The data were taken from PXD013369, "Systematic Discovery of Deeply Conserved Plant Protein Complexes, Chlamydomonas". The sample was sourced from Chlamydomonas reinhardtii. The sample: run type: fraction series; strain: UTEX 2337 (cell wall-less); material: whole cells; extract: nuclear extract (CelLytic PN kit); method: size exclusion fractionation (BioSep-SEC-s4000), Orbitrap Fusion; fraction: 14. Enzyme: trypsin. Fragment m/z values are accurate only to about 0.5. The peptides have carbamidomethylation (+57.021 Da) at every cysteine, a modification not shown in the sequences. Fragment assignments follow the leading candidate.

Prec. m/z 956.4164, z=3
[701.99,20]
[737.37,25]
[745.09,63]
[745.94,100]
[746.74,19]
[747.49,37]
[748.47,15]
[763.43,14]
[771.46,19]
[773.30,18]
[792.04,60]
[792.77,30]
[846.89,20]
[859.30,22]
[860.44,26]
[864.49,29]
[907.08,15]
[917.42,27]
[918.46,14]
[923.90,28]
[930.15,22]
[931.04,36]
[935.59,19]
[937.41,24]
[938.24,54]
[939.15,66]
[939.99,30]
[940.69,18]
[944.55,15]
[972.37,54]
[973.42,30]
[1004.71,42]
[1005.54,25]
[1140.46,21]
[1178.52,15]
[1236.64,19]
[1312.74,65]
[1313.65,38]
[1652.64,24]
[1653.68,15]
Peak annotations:
  860.44 y9
  917.42 y10
  1178.52 y13
  864.49 y20 2+
  859.30 b8
  972.37 b9
  1140.46 b11
  1312.74 b29 2+
  773.30 b16 2+ or y8
  792.77 y18 2+ or b17-H2O 2+
  1004.71 b22 2+ or y23 2+
  918.46 y10 isotope
  973.42 b9 isotope
Assignment: DGGNEQEELPAGSSSSGSSSSGSGSSGQLPK
Chance of being right: 0.90
Close rivals: nothing close
Elemental formula: C111H179N35O54 | Calculated monoisotopic mass: 2866.2337 Da | Explained intensity: 32% | Backbone bonds with an ion: 7 of 30 | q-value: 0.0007 | Protein: Uncharacterized protein (CHLRE_05g245350v5, A0A2K3DS68) | Measured neutral mass: 2866.227 Da | Order not shown by the fragments: D1-E8, P10-A11, G12-S18, S23-L29, P30-K31